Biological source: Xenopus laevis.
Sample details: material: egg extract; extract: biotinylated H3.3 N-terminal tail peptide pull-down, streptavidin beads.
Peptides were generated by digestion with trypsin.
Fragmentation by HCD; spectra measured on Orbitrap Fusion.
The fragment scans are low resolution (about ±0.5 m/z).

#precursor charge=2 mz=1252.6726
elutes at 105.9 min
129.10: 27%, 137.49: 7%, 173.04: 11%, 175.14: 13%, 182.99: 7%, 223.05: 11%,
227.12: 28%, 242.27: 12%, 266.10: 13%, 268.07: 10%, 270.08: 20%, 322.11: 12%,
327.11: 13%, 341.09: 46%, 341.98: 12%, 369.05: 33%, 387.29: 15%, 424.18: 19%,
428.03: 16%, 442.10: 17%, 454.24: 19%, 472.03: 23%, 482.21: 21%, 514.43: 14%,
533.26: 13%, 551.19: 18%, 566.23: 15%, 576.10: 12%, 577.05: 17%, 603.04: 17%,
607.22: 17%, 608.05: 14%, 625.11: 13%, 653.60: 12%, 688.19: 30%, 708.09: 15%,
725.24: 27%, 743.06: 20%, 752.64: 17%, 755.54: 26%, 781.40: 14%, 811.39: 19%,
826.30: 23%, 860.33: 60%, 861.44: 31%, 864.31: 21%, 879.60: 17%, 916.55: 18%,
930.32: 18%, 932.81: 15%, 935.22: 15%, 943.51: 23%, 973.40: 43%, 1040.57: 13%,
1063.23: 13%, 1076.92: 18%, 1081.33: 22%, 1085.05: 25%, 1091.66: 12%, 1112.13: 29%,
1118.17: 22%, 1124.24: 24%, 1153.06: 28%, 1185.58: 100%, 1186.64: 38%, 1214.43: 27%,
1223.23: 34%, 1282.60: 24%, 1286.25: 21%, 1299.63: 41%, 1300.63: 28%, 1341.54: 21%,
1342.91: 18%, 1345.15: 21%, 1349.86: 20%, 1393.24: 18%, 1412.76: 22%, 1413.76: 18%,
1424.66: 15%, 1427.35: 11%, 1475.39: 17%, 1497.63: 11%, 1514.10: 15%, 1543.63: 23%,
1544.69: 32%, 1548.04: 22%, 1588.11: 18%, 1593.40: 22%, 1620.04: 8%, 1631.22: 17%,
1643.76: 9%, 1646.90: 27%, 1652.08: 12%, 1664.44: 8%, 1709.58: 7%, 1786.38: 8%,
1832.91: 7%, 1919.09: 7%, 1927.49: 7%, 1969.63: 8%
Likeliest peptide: SLSVLSSSTVMINPDIPEAFKLR, 0.90
Modified residues: none | Molecular formula: C111H186N28O35S | Theoretical neutral mass: 2503.3356 Da | Precursor error: -2.0 ppm | Bonds covered: 8 of 22 | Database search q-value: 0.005
Fragment matches:
m/z 1185.58: y10
m/z 860.33: y7
m/z 973.40: y8
m/z 1299.63: y11
m/z 1186.64: y10 iso1
m/z 369.05: b4-H2O
m/z 861.44: y7 iso1
m/z 1300.63: y11 iso1
m/z 1282.60: y11-NH3
m/z 1543.63: y13
m/z 943.51: b10-H2O
m/z 472.03: a5
m/z 1412.76: y12
m/z 482.21: b5-H2O
m/z 270.08: b3-H2O or y2-H2O
m/z 1413.76: y12 iso1
m/z 387.29: b4
m/z 175.14: y1
m/z 173.04: a2
m/z 182.99: b2-H2O